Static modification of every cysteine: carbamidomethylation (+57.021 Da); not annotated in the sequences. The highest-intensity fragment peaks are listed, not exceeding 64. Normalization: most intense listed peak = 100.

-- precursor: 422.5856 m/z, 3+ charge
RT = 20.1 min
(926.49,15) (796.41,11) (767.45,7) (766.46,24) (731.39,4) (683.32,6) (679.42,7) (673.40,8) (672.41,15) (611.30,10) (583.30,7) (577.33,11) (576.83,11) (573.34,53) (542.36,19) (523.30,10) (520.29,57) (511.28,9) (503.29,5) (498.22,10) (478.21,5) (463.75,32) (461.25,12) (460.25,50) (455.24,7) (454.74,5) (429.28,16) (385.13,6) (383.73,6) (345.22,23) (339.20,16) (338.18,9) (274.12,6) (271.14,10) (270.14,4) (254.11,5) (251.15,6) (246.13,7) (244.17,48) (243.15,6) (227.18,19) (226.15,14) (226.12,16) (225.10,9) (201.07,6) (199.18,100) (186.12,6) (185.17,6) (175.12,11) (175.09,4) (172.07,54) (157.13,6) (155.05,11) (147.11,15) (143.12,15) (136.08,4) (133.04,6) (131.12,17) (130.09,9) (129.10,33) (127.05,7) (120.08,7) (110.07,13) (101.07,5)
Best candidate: LILCSHLGKPK
Match confidence: 99%
Modifications: only the fixed ones
Chemical formula: C57H100N16O14S
Precursor mass error: +1.9 ppm
From protein: Phosphoglycerate kinase (pgk, B0MGD2)
Residues: 55-65
Protein's organism: Anaerostipes caccae
Measured neutral mass: 1264.735 Da
Fragment annotation: 199.18 = a2, 520.29 = y9(2+), 244.17 = y2, 129.10 = y1-H2O, 463.75 = y8(2+), 766.46 = y7, 542.36 = y5, 227.18 = b2, 429.28 = y4, 926.49 = y8, 147.11 = y1, 226.15 = y2-H2O, 110.07 = immonium H, 577.33 = y10(2+) isotope, 576.83 = y10(2+), 498.22 = int LCSH, 130.09 = y1-NH3, 338.18 = int SHL, 511.28 = y9-H2O(2+), 225.10 = int SH, 455.24 = y8-NH3(2+), 246.13 = int LC-CO, 679.42 = y6, 383.73 = y7(2+), 251.15 = int HL, 385.13 = int CSH, 186.12 = int GK, 133.04 = immonium C(cam), 274.12 = int LC, 454.74 = y8-H2O(2+)

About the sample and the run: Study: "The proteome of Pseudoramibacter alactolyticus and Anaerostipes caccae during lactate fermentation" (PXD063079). The study's record names Anaerostipes caccae and Pseudoramibacter alactolyticus. Recorded for this sample: material: cells; time: mid-exponential phase. Digested with trypsin. The mass spectrometer used was Q Exactive, with HCD as the fragmentation method.